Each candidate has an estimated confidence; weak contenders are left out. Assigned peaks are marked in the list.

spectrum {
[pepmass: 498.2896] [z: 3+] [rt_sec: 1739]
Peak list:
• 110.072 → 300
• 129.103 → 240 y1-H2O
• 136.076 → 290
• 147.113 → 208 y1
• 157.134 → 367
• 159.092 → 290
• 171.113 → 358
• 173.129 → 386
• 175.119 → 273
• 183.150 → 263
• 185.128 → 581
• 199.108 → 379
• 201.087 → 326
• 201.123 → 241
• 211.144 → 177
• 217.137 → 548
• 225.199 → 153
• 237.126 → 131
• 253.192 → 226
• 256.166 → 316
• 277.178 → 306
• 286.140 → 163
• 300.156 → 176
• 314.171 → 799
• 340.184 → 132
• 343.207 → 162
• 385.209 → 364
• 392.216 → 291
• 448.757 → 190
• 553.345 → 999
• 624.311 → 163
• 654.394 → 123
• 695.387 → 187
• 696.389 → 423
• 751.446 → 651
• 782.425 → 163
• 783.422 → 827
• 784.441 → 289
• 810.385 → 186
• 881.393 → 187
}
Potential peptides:
* ATPPIPSKPPGGFVK (60%)

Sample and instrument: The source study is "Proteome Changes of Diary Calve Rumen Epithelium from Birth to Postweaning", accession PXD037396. Sample organism: Bos taurus. Cleavage enzyme: trypsin. Note that the data were acquired on Q Exactive HF with HCD fragmentation.